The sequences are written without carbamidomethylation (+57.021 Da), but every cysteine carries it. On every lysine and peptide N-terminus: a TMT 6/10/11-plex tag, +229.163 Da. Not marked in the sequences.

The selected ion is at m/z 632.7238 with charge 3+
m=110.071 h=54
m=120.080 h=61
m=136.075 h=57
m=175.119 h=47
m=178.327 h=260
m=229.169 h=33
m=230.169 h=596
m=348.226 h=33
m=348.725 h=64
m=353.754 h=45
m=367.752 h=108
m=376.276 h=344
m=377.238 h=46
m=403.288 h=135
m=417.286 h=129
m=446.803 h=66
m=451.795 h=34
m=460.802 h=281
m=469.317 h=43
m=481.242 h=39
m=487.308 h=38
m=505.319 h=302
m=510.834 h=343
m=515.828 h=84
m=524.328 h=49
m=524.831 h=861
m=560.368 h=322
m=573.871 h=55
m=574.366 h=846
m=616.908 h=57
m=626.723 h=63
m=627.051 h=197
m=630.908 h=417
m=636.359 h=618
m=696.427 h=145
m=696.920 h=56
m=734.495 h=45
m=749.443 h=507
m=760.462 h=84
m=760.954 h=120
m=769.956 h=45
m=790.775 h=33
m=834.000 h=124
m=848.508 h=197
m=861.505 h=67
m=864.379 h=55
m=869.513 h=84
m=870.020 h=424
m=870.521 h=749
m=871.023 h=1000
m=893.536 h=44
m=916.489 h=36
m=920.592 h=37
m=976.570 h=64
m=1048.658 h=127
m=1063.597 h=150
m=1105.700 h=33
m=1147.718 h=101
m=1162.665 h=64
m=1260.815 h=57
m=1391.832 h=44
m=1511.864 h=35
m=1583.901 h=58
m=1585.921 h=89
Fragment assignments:
Imm-F 120.080
whole tag 230.169
b2^2 367.752
y1 376.276
b1 377.238
b3^2 417.286
b4-18^2 451.795
b4^2 460.802
y2-18 487.308
y2 505.319
b5-18^2 515.828
b5^2 524.831
b6^2 574.366
parent-18^3 626.723
parent-17^3 627.051
b7^2 630.908
y3 636.359
b8^2 696.427
b2 734.495
y4 749.443
y9^2 760.462
b9^2 760.954
y5 848.508
b4 920.592
y6 976.570
b5 1048.658
y7 1063.597
b6 1147.718
y8 1162.665
b7 1260.815
b8 1391.832
Interpretation: FKVSQVIMEK
Confidence in the match: very strong
Modifications: only the fixed ones; Elemental formula: C79[13C]12H153N16[15N]3O21S; Precursor mass error: -1.4 ppm; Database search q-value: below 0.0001; Protein match: PC4 and SFRS1-interacting protein (PSIP1, O75475); Location: 406-415; Organism: Homo sapiens; Measured neutral mass: 1895.150 Da; Residues the ladder does not order: none

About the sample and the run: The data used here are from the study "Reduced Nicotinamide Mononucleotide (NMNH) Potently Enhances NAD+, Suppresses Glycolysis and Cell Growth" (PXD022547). Sample source (organism): Homo sapiens. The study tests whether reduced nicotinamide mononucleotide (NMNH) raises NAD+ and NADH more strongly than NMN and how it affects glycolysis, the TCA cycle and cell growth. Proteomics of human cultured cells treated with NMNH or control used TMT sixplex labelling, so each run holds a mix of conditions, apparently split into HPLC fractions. Conditions of this sample: material: cultured cells. enzyme=trypsin. Fragmentation: HCD; instrument: Orbitrap Fusion Lumos.